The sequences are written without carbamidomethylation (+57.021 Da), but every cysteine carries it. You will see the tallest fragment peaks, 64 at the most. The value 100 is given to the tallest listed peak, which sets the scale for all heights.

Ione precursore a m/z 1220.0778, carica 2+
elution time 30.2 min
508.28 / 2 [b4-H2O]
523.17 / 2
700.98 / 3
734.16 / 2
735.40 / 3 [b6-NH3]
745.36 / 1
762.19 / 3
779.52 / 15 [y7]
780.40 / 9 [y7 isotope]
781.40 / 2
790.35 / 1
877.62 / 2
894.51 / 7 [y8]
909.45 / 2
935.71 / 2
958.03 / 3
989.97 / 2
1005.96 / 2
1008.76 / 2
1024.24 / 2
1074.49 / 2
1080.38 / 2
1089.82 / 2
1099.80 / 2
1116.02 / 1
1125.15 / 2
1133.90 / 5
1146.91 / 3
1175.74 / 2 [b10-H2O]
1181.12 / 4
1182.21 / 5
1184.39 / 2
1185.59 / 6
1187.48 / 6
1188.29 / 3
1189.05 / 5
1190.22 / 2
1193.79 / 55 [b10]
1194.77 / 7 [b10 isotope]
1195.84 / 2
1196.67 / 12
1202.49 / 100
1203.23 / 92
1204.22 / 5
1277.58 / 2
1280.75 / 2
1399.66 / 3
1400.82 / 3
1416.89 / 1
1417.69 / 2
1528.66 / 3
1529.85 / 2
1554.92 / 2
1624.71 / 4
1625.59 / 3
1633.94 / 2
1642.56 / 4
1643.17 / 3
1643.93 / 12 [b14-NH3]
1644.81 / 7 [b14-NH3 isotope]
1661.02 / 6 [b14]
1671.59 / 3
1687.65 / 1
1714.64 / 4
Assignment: QLFHPEQLISGKEDAANNYAR + a calcium ion in place of two protons (+37.947 Da) (site open), 40%; alternatively something unlisted, 60%
Measured neutral mass: 2438.141 Da

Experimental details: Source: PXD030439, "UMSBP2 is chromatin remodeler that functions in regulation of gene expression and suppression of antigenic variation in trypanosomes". Sample organism: Trypanosoma brucei. The sample: material: cell lysate; treatment: affinity pull-down with TbUMSBP2 bait; extract: high-salt eluate, SDS-PAGE gel band, tryptic digest. Proteins were cut into peptides with trypsin. Instrument: LTQ Orbitrap (fragmentation by CID). The fragment scans are low resolution (about ±0.5 m/z).